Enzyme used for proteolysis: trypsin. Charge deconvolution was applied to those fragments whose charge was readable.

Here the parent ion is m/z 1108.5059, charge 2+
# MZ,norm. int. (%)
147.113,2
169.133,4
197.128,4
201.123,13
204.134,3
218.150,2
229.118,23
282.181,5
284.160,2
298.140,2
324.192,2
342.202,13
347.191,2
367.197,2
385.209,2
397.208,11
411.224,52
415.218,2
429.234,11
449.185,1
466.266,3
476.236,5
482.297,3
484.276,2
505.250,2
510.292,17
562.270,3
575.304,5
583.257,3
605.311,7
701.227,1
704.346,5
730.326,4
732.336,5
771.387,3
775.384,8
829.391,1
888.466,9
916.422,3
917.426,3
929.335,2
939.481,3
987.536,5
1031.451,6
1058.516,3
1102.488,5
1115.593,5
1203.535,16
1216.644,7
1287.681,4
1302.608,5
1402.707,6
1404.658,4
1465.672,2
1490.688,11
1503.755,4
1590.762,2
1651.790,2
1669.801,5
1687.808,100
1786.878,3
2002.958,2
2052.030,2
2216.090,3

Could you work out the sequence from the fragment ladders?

The 2+ precursor ion, m/z 1108.5059, has neutral mass 2214.997 Da.

y ladder (C-terminus first), start = water + proton (19.018):
y1 147.113: +128.095 = K
y2 218.150: +71.037 = A
y3 347.191: +129.041 = E
y4 476.236: +129.045 = E
y5 575.304: +99.068 = V
y6 704.346: +129.042 = E
y7 775.384: +71.038 = A
y8 888.466: +113.082 = L/I
y9 987.536: +99.070 = V
y10 1115.593: +128.057 = Q
y11 1216.644: +101.051 = T
y12 1287.681: +71.037 = A
y13 1402.707: +115.026 = D
y14 1503.755: +101.048 = T
From the last y ion to the intact peptide (MH+): 712.25 = a gap that this step does not resolve

b ladder from the N-terminus, baseline proton = 1.007:
b ion 505.250: +504.243 = a gap that this step does not resolve
b ion 562.270: +57.020 = G
b ion 929.335: +367.065 = a gap that this step does not resolve

From b 562.270, y 1503.755 and the neutral mass: 150.99 = C(+47.98)

Putting the steps together: {504.243}GC[Trioxidation]TDATQVLAEVEEAK. This is not a full sequence. I and L are not distinguished.

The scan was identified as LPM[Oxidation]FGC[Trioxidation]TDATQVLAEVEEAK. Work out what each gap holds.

The gap of 504.243 is LPM[Oxidation]F, calculated 504.241.
Peptide mass: 2215.002 Da (calculated).

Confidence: 90%
Assigned peaks: y2-17 = 201.123; y8 = 888.466; y7 = 775.384; y11 = 1216.644; y13 = 1402.707; y5 = 575.304; y6 = 704.346; y10 = 1115.593; y9 = 987.536; y4 = 476.236; y14 = 1503.755; y12 = 1287.681; b5 = 562.270; y2 = 218.150; b8 = 929.335; y1 = 147.113; y3 = 347.191; b4 = 505.250